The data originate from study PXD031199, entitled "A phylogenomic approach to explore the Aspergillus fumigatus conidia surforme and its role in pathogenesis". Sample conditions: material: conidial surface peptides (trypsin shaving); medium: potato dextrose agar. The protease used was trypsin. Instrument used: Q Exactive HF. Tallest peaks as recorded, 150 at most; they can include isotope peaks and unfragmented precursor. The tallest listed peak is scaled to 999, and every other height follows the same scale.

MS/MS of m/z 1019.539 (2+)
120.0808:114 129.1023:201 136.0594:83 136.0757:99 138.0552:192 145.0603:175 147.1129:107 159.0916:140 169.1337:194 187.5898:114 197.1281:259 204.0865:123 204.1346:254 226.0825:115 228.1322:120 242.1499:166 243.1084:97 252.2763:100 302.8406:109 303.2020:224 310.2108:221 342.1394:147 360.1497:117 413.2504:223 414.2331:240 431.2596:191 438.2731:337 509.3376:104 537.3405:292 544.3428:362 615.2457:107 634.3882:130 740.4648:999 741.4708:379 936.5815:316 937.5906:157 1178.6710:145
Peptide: SGSQWSNINQPVPVIQVGK
Match confidence: firm
Cleavages seen: 9 of 18
Cleavage: one end was not made by the enzyme
Peaks accounted for: 129.1023 = y1-H2O, 145.0603 = b2, 147.1129 = y1, 159.0916 = imm(W), 169.1337 = internal-PV-CO, 197.1281 = internal-PV, 204.1346 = y2, 228.1322 = internal-NI, 242.1499 = internal-IQ, 243.1084 = internal-NQ, 303.2020 = y3, 310.2108 = internal-PVI, 342.1394 = b4-H2O, 360.1497 = b4, 413.2504 = y4-H2O, 414.2331 = y4-NH3, 431.2596 = y4, 438.2731 = internal-PVIQ, 537.3405 = internal-PVIQV, 544.3428 = y5, 615.2457 = b6-H2O, 634.3882 = internal-PVPVIQ, 740.4648 = y7, 741.4708 = y7 iso1, 936.5815 = y9, 937.5906 = y9 iso1